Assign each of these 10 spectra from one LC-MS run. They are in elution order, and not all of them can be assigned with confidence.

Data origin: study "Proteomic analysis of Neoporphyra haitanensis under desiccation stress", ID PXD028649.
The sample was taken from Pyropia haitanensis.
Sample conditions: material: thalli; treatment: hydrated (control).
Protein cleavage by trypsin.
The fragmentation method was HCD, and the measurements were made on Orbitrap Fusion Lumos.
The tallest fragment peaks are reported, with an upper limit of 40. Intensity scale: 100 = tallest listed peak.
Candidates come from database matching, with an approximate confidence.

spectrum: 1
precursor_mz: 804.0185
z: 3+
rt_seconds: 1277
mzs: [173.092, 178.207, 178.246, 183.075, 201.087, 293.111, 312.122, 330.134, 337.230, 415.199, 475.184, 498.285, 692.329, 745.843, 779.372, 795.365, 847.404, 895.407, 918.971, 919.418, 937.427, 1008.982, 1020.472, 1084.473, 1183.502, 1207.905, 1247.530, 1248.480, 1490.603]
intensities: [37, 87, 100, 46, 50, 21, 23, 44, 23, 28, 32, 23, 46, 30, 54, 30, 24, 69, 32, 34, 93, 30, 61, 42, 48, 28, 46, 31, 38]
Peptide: EAEYQAEVDKYM(ox)GTSGTETER [probable, 90%]
PTMs: oxidation on M12
Explained peaks: 692.33 y6, 779.37 y7, 937.43 y9, 1084.47 y10, 1247.53 y11, 745.84 y13++, 795.37 y14++, 895.41 y16++, 201.09 b2, 330.13 b3, 919.42 y9-H2O, 1020.47 y10-CH4SO, 183.08 b2-H2O, 312.12 b3-H2O, 475.18 b4-H2O, 173.09 a2

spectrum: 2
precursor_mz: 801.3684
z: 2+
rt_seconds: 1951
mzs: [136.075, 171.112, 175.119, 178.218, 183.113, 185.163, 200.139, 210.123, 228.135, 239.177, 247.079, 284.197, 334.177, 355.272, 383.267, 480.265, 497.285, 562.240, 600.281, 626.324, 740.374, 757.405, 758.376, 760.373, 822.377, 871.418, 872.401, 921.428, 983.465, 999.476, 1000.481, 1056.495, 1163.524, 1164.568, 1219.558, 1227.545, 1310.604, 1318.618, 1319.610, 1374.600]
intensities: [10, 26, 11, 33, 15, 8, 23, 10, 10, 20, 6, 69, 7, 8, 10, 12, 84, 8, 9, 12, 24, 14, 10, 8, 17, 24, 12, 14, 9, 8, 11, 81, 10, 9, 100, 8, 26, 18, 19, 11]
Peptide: QVFGNAYIM(ox)EEER [uncertain, 45%]; or QVFGNAYLM(ox)EEER [uncertain, 45%]
The sequence fits with Ile and with Leu.
Explained peaks for the first candidate: 175.12 y1, 562.24 y4, 822.38 y6, 1227.55 y10, 1374.60 y11, 228.14 b2, 921.43 y7-CH4SO, 1310.60 y11-CH4SO, 210.12 b2-H2O, 600.28 b6-NH3, 200.14 a2, 136.08 Y immonium

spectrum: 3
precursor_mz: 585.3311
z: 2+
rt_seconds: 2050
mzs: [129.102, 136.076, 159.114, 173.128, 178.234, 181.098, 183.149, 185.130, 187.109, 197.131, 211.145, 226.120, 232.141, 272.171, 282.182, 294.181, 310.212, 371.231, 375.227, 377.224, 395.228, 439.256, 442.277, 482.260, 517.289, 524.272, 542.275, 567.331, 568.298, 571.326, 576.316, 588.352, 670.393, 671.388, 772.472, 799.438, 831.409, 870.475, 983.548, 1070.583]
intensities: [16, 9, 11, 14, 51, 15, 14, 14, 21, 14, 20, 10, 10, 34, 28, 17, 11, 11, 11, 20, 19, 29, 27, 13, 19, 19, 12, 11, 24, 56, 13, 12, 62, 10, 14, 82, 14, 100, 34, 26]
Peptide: VSLAEVEAVPR [secure, 99%]
PTMs: none
Explained peaks: 272.17 y2, 442.28 y4, 571.33 y5, 670.39 y6, 799.44 y7, 870.48 y8, 983.55 y9, 1070.58 y10, 187.11 b2, 371.23 b4, 282.18 b3-H2O, 482.26 b5-H2O, 159.11 a2, 576.32 precursor-H2O++, 185.13 LA internal, 197.13 VP internal

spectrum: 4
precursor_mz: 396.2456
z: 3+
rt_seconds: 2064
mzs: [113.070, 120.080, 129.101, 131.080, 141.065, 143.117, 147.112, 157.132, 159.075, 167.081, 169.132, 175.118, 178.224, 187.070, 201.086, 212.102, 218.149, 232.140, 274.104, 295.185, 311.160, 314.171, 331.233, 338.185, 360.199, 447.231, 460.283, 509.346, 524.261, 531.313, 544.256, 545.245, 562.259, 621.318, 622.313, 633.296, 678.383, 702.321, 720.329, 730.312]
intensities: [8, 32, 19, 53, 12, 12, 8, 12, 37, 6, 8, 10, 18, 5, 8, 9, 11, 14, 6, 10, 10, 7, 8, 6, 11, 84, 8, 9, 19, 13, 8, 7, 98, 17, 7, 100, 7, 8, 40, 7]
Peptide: ALKPVFAELAK [probable, 90%]
PTMs: none
Explained peaks: 147.11 y1, 218.15 y2, 331.23 y3, 460.28 y4, 531.31 y5, 678.38 y6, 509.35 b5, 129.10 y1-H2O, 157.13 a2, 120.08 F immonium

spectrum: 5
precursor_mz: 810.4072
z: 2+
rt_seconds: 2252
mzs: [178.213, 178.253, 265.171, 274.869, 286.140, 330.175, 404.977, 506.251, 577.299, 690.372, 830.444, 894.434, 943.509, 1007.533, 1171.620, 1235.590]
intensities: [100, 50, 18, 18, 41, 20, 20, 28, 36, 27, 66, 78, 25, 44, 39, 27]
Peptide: GDLVNNLGM(ox)IANSGTK [probable, 90%]
PTMs: oxidation on M9
Explained peaks: 506.25 y5, 577.30 y6, 690.37 y7, 894.43 y9, 1007.53 y10, 1235.59 y12, 286.14 b3

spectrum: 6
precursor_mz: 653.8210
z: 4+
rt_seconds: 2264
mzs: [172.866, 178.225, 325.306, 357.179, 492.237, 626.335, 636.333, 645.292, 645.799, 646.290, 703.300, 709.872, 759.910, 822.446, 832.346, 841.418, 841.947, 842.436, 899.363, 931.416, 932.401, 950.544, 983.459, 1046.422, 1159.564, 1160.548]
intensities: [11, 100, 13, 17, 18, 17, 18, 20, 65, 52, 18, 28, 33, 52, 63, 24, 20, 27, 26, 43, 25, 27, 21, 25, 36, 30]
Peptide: KGDGTEDEVYTASTHAPM(ox)VYLLAK [uncertain, 60%]
Explained peaks: 950.54 y8, 759.91 y14++, 703.30 b7, 832.35 b8, 931.42 b9

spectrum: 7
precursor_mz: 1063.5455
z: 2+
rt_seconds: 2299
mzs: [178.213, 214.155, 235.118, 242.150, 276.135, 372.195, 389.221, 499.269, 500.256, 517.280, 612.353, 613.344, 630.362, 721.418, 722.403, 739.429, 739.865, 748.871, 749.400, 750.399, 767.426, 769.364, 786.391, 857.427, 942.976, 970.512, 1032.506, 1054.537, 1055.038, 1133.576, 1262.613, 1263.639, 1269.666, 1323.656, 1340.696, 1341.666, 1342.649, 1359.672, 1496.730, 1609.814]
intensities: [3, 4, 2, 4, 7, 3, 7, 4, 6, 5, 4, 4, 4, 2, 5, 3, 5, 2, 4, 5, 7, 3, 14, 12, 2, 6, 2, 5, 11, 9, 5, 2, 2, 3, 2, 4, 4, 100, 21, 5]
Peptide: QIFQLHPEYIAPGGNAAGSR [secure, 99%]
PTMs: none
Explained peaks: 786.39 y9, 857.43 y10, 970.51 y11, 1133.58 y12, 1262.61 y13, 1359.67 y14, 1496.73 y15, 748.87 y15++, 1609.81 y16, 942.98 y18++, 242.15 b2, 389.22 b3, 517.28 b4, 630.36 b5, 767.43 b6, 1269.67 b10, 1340.70 b11, 769.36 y9-NH3, 1341.67 y14-H2O, 1342.65 y14-NH3, 739.87 y15-H2O++, 372.20 b3-NH3, 499.27 b4-H2O, 500.26 b4-NH3, 612.35 b5-H2O, 613.34 b5-NH3, 750.40 b6-NH3, 214.16 a2, 739.43 a6, 1054.54 precursor-H2O++, 1055.04 precursor-NH3++, 276.14 FQ internal

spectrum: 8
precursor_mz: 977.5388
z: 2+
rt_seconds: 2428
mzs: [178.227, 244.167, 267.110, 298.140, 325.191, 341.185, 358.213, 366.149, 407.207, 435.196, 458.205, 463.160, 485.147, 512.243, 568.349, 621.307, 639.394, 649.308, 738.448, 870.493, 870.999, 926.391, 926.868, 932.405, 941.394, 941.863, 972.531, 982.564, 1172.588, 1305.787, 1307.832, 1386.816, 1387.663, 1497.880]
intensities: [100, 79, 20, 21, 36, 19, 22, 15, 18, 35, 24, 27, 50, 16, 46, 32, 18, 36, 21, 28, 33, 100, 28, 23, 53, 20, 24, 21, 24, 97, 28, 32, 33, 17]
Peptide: VDPAEHPILLTEAPLNPK [probable, 90%]
PTMs: none
Explained peaks: 244.17 y2, 358.21 y3, 568.35 y5, 639.39 y6, 982.56 y9, 1305.79 y12, 870.49 y16++, 512.24 b5, 649.31 b6, 972.53 b9, 341.19 y3-NH3, 621.31 a6, 298.14 PAE internal, 325.19 PLN internal, 871.00 y16++ 13C

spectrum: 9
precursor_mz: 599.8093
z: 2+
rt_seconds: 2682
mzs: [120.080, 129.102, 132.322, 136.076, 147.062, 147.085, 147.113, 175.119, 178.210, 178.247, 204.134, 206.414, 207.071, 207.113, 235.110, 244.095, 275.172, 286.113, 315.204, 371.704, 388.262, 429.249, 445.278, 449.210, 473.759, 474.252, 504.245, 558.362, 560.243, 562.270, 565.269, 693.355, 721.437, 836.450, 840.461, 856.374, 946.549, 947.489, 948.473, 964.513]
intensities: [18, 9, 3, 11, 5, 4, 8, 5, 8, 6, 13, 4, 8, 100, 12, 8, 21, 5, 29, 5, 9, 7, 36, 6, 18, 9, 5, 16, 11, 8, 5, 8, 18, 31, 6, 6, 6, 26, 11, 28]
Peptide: SFQDYLGLAGK [secure, 99%]
PTMs: none
Explained peaks: 147.11 y1, 204.13 y2, 275.17 y3, 388.26 y4, 445.28 y5, 558.36 y6, 721.44 y7, 836.45 y8, 964.51 y9, 235.11 b2, 129.10 y1-H2O, 947.49 y9-NH3, 473.76 y9-H2O++, 474.25 y9-NH3++, 207.11 a2, 244.10 QD internal, 120.08 F immonium, 136.08 Y immonium

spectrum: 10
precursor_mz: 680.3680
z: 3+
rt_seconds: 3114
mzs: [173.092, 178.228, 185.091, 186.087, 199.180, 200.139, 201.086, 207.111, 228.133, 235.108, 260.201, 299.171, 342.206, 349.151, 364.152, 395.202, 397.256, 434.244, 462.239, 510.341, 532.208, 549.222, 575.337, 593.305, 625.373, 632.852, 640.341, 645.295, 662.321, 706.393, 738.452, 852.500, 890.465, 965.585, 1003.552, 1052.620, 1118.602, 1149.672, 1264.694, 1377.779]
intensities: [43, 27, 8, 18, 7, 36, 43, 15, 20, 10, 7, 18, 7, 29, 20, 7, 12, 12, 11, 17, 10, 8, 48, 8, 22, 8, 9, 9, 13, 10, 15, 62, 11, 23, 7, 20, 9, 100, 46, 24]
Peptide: AEYANIIDPSINLDLHLK [secure, 99%]
PTMs: none
Explained peaks: 260.20 y2, 397.26 y3, 510.34 y4, 625.37 y5, 738.45 y6, 852.50 y7, 965.59 y8, 1052.62 y9, 1149.67 y10, 575.34 y10++, 1264.69 y11, 632.85 y11++, 1377.78 y12, 201.09 b2, 364.15 b3, 549.22 b5, 662.32 b6, 890.47 b16++, 532.21 b5-NH3, 645.30 b6-NH3, 173.09 a2, 185.09 PS internal, 186.09 AN internal, 200.14 NI-CO internal, 228.13 NI internal, 235.11 YA internal, 299.17 ANI internal, 342.21 IID internal, 349.15 YAN internal, 462.24 YANI internal